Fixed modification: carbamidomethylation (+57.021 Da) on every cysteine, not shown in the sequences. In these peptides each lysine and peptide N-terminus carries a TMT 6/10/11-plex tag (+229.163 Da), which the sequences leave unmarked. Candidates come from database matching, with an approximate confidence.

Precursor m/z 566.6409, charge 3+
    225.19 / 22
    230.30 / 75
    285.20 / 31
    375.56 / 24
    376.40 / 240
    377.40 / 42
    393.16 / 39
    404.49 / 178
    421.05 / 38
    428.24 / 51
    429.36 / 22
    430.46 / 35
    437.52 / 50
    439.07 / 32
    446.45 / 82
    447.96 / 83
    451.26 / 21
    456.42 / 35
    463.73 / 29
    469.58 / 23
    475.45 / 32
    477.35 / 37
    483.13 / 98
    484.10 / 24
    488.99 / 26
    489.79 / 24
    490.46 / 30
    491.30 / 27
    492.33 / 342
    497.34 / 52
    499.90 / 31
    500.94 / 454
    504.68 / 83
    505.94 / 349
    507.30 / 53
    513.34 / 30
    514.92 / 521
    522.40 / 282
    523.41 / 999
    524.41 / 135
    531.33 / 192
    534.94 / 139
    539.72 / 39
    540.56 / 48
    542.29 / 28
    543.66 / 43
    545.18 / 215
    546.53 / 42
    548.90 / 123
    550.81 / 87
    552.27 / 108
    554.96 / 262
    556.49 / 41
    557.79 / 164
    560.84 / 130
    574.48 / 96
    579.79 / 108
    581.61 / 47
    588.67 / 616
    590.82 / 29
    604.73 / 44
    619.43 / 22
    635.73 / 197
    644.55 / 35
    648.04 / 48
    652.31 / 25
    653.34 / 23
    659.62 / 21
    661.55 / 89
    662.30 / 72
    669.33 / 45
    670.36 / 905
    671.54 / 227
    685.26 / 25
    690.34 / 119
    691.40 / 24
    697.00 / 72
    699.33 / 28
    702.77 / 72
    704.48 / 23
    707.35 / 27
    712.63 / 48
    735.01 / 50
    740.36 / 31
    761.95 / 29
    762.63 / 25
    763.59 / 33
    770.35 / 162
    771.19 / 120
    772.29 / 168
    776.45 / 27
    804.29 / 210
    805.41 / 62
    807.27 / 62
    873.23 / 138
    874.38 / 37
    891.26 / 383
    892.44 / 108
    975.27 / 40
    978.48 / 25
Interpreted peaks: 376.40 (y1); 377.40 (y1 iso1); 404.49 (y4(2+)); 446.45 (b6(2+)); 447.96 (y5(2+)); 504.68 (y6(2+)); 505.94 (b7-H2O(2+)); 514.92 (b7(2+)); 522.40 (b2); 523.41 (y2); 524.41 (y2 iso1); 531.33 (y7-H2O(2+)); 560.84 (parent-H2O(3+)); 588.67 (b8(2+) or y8(2+)); 619.43 (b3); 670.36 (y3); 671.54 (y3 iso1); 690.34 (b4); 691.40 (b4 iso1); 804.29 (b5); 805.41 (b5 iso1); 891.26 (b6); 892.44 (b6 iso1)
Leading candidate: YEPANSHFFK (0.99)
Modified residues: only the fixed ones
Molecular formula: C75[13C]8H118N16[15N]2O20
Precursor error: +1.8 ppm
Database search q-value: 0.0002
Source protein: WD repeat and FYVE domain-containing protein 3 (WDFY3, Q8IZQ1)
Position in protein: 698-707
Species: Homo sapiens
Neutral mass: 1696.901 Da

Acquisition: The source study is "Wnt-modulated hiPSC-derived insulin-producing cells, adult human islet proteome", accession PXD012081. The sample originates from Homo sapiens. Sample details: run type: fraction series; material: hiPSC-derived pancreatic endocrine cells and adult pancreatic islets (mixed in TMT pool); extract: basic pH reversed-phase peptide fraction. Cleavage enzyme: trypsin. The spectra come from Orbitrap Fusion, and fragmentation was by CID. Fragment m/z values are accurate only to about 0.5.